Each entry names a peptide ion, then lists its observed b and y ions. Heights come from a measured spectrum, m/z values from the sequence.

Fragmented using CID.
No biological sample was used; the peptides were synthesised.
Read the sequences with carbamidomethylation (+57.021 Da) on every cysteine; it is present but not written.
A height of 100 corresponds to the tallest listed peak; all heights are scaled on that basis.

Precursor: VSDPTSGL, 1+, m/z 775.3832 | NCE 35
276.155	1	y3
377.203	3	y4
399.187	1	b4
474.256	100	y5
500.235	13	b5
587.267	48	b6
589.283	42	y6
644.289	57	b7
676.315	4	y7

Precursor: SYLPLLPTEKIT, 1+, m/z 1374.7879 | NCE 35
461.239	1	b4
574.324	7	b5
687.408	16	b6
688.388	52	y6
784.460	1	b7
801.472	12	y7
914.556	1	y8
1011.608	43	y9
1014.551	8	b9
1124.693	15	y10
1142.646	7	b10
1255.730	100	b11

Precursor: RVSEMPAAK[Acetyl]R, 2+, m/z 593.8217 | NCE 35
175.119	11	y1
256.177	4	b2
343.209	5	b3
345.224	4	y2
350.676	1	b6²⁺
416.262	3	y3
421.713	2	b8²⁺
422.721	1	y7²⁺
466.237	1	y8²⁺
472.251	57	b4
487.299	3	y4
506.766	4	b9²⁺
515.771	1	y9²⁺
584.352	100	y5
603.292	27	b5
700.345	4	b6
715.392	64	y6
771.382	20	b7
842.419	42	b8
844.435	9	y7
931.467	31	y8
1012.524	44	b9
1030.535	40	y9

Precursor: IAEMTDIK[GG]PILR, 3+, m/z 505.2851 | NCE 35
175.119	2	y1
185.128	13	b2
201.147	2	y3²⁺
249.674	18	y4²⁺
288.203	3	y2
314.171	5	b3
370.742	27	y5²⁺
401.287	3	y3
427.285	26	y6²⁺
445.212	3	b4
484.798	8	y7²⁺
498.340	100	y4
535.322	9	y8²⁺
546.259	2	b5
557.284	1	b9²⁺
600.842	16	y9²⁺
613.826	1	b10²⁺
661.286	15	b6
665.363	78	y10²⁺
670.368	1	b11²⁺
700.882	39	y11²⁺
740.478	7	y5
774.370	13	b7
853.562	1	y6
1016.508	4	b8

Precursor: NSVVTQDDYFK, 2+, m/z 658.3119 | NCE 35
202.082	5	b2
294.181	13	y2
301.151	44	b3
400.219	21	b4
457.245	8	y3
458.706	2	y7²⁺
501.267	5	b5
508.240	2	y8²⁺
557.774	10	y9²⁺
572.271	8	y4
601.290	8	y10²⁺
629.325	10	b6
687.298	17	y5
744.352	3	b7
815.357	19	y6
859.379	6	b8
916.405	89	y7
1015.473	100	y8
1022.443	13	b9
1114.542	21	y9
1169.511	7	b10

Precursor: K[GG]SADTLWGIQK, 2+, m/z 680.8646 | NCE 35
275.171	16	y2
330.177	19	b2
372.724	1	y6²⁺
388.255	8	y3
401.214	18	b3
445.277	84	y4
458.730	3	b7²⁺
480.761	2	y8²⁺
487.241	4	b8²⁺
516.241	31	b4
543.783	2	b9²⁺
559.796	3	y10²⁺
607.812	5	b10²⁺
617.289	17	b5
631.356	77	y5
730.373	38	b6
744.440	27	y6
845.488	56	y7
916.452	50	b7
960.515	51	y8
973.474	14	b8
1031.552	100	y9
1086.558	43	b9
1118.584	28	y10
1214.616	19	b10

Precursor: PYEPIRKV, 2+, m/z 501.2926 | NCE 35
246.181	3	y2
261.123	38	b2
306.713	2	y5²⁺
371.235	2	y6²⁺
378.706	2	b6²⁺
390.166	48	b3
402.282	9	y3
442.753	41	b7²⁺
452.766	25	y7²⁺
487.219	5	b4
515.366	3	y4
600.303	2	b5
612.419	100	y5
741.462	64	y6
756.404	5	b6
884.499	2	b7
904.525	8	y7

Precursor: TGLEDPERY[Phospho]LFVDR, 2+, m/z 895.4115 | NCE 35
290.146	3	y2
389.214	3	y3
516.230	3	b5
524.752	3	y7²⁺
536.283	4	y4
571.232	1	b9²⁺
589.274	8	y8²⁺
627.774	1	b10²⁺
637.800	100	y9²⁺
649.367	2	y5
695.314	15	y10²⁺
742.325	2	b7
750.842	6	b12²⁺
759.835	1	y11²⁺
808.356	2	b13²⁺
816.377	12	y12²⁺
844.888	5	y13²⁺
1048.498	3	y7
1141.456	1	b9
1177.540	3	y8
1254.540	5	b10
1274.593	6	y9
1401.609	4	b11
1500.677	5	b12
1518.662	2	y11
1615.704	13	b13